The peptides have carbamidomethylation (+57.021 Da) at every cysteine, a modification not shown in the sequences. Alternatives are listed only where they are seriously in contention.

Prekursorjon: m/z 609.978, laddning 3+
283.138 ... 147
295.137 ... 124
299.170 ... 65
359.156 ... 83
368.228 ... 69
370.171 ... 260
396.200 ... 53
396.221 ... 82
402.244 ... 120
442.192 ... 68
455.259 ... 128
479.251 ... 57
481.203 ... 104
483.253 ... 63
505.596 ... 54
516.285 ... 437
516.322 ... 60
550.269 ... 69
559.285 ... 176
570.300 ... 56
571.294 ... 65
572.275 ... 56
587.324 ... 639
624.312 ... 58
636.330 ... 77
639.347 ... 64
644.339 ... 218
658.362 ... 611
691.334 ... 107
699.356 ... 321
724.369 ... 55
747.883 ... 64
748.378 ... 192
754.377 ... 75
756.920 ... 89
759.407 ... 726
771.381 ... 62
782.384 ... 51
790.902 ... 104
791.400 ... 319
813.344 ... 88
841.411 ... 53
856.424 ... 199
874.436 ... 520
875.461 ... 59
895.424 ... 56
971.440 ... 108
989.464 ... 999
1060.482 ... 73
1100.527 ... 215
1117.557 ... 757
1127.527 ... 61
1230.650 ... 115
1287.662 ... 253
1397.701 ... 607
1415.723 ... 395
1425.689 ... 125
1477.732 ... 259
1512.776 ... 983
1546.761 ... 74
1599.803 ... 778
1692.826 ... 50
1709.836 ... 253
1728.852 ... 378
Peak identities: 989.46 is y9, 1512.78 is y14, 1599.80 is y15, 1117.56 is y10, 759.41 is y7, 587.32 is y5, 658.36 is y6, 1397.70 is y13-H2O, 874.44 is y8, 516.29 is y4, 1415.72 is y13, 1728.85 is y16, 699.36 is y13-H2O^2+, 791.40 is y15-H2O^2+, 370.17 is internal-SPQG, 1287.66 is y12, 644.34 is y12^2+, 1100.53 is y10-NH3, 856.42 is y8-H2O, 748.38 is y14-NH3^2+, 559.29 is y10^2+, 283.14 is internal-PQG, 402.24 is y3, 1230.65 is y11, 359.16 is internal-KDD, 396.22 is internal-PQGI, 442.19 is internal-ESPQ, 299.17 is internal-QGI, 639.35 is internal-PQGIKD, 747.88 is y14-H2O^2+, 570.30 is y5-NH3
What it could be:
  VESPQGIKDDTAANNIR [very high]
Mods: none; Chemical formula: C75H126N24O29; Explained intensity: 79%; Bond coverage: 14 of 16; Precursor neutral mass: 1826.912 Da; Residues whose order the peaks leave open: N15-R17

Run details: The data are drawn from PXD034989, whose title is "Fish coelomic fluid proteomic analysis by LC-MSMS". Protein cleavage by trypsin. Run on timsTOF Pro.